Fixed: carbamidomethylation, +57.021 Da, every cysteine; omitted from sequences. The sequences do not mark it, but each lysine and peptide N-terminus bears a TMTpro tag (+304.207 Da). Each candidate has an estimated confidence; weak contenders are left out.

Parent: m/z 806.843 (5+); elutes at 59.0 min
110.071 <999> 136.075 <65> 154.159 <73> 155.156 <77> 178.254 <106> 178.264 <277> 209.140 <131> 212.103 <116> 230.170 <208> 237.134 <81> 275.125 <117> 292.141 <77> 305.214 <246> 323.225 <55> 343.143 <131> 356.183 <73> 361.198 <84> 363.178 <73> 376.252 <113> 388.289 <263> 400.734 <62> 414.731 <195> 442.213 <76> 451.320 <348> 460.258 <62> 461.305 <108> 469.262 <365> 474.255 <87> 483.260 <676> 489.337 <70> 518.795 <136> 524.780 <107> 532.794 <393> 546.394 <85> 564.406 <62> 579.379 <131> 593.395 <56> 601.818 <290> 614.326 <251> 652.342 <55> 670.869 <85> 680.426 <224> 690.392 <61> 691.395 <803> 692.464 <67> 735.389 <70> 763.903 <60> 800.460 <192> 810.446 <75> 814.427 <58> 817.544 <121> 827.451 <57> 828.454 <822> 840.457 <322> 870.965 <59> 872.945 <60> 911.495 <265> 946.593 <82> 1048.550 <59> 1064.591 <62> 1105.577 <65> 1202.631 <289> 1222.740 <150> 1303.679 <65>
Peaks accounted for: 110.071 (immonium H), 136.075 (immonium Y), 209.140 (int. HV-CO), 212.103 (int. PN), 237.134 (int. HV), 275.125 (int. HH), 292.141 (int. PGH), 305.214 (intact tag), 343.143 (int. PNM), 363.178 (int. PGHA), 376.252 (b1), 414.731 (b5++), 442.213 (int. PNMV), 451.320 (y1), 474.255 (b6-H2O++), 483.260 (b6++), 489.337 (b2), 524.780 (y6++), 532.794 (b7++), 546.394 (int. LK), 579.379 (y2), 601.818 (y8++), 614.326 (b8++), 652.342 (y9++), 670.869 (b9++), 680.426 (y3), 691.395 (b4), 735.389 (b10++), 763.903 (b11++), 800.460 (a5), 810.446 (b5-H2O), 814.427 (b12++), 828.454 (b5), 840.457 (y4), 870.965 (b13++), 872.945 (y13++), 911.495 (y5), 1048.550 (y6), 1064.591 (b7), 1105.577 (y7), 1202.631 (y8), 1303.679 (y9)
Proposed peptide: ALSDHHVYLEGTLLKPNMVTPGHACTQK
Match confidence: 99%
Next best: -
Mods: only the fixed ones
Formula: C160[13C]21H292N42[15N]6O50S2
Cleavages seen: 22 of 27
Measured neutral mass: 4029.179 Da
Residues the ladder does not order: S3-D4, L14-K15, P16-V19

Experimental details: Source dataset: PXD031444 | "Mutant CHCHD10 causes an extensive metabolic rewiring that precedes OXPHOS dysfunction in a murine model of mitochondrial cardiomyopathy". Biological source: Mus musculus. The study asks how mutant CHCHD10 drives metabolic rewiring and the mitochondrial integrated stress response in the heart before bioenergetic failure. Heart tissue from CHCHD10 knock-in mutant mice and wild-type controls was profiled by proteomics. The sample: material: heart. Protease: trypsin. The spectra come from Orbitrap Fusion Lumos, and fragmentation was by HCD.